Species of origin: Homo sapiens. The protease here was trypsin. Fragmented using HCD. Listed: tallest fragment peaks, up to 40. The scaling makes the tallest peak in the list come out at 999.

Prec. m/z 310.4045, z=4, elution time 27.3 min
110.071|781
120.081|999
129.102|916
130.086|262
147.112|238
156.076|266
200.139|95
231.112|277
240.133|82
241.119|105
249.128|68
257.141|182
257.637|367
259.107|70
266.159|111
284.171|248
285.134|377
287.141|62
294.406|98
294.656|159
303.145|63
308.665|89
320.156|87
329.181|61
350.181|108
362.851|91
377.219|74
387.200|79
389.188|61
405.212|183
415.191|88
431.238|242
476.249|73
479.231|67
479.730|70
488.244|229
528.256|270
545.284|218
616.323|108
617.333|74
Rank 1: AKEFM[Oxidation]ANFHK, 0.99
Modified residues: oxidation on M5 | Theoretical neutral mass: 1237.5914 Da | Error: -2.0 ppm | Matched intensity: 70% | Backbone bonds with an ion: 8 of 9 | Protein match: Beta-1,4-galactosyltransferase 4 (B4GALT4, O60513) | Position in protein: 44-53 | Measured neutral mass: 1237.589 Da | Residues whose order the peaks leave open: A1-K2
Explained peaks: y1 (147.112), y2 (284.171), y3 (431.238), y4 (545.284), y5 (616.323), y5(2+) (308.665), b2 (200.139), b3 (329.181), b4 (476.249), y1-H2O (129.102), y1-NH3 (130.086), y2-H2O (266.159), y4-NH3 (528.256), b5-H2O(2+) (303.145), parent-CH4SO(4+) (294.406), internal FH-CO (257.141), internal FH (285.134), internal KEF-H2O (387.200), internal KEF (405.212), imm. H (110.071), imm. F (120.081)